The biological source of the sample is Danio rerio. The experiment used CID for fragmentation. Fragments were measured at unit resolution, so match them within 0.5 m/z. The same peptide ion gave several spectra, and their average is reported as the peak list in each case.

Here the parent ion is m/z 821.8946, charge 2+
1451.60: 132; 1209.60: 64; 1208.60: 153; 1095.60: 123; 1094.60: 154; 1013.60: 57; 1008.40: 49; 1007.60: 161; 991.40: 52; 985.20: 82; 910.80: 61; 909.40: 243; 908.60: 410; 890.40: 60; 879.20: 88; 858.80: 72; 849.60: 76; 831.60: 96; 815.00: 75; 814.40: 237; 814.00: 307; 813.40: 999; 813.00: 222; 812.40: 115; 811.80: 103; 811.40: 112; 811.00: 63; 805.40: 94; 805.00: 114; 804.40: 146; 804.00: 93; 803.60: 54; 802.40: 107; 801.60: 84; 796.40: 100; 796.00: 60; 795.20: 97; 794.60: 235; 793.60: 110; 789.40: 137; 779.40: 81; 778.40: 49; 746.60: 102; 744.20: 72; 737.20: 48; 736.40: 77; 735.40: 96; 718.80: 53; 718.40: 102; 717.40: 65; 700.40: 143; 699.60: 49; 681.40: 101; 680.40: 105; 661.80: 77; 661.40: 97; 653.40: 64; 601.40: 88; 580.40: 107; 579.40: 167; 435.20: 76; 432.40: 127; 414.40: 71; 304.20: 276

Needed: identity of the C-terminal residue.
Arginine (R)

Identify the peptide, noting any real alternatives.
SSFINSVNNTFQER
Probability correct: 0.99

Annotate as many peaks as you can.
908.60 (y(7)+) | 304.20 (y(2)+ or b(3)-H2O+) | 909.40 (y(7)+ isotope) | 794.60 (y(6)+) | 813.00 (p-H2O++) | 579.40 (y(4)+) | 1007.60 (y(8)+) | 1094.60 (y(9)+) | 1208.60 (y(10)+) | 1451.60 (b(13)-NH3+ or y(12)-NH3+) | 432.40 (y(3)+) | 1095.60 (y(9)+ isotope) | 680.40 (y(5)+) | 718.40 (b(7)-NH3+) | 661.40 (y(11)++) | 831.60 (b(8)-H2O+) | 735.40 (b(7)+) | 435.20 (b(4)+) | 849.60 (b(8)+) | 414.40 (y(3)-H2O+) | 717.40 (b(7)-H2O+) | 1209.60 (y(10)+ isotope) | 890.40 (y(7)-H2O+) | 1008.40 (y(8)+ isotope) | 778.40 (y(13)++)

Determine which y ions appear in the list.
y3, y4, y5, y6, y7, y8, y9, y10, y11 and y13.

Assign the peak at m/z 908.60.
It is y(7)+ at m/z 908.60: the last 7 residues (NNTFQER), charge 1+.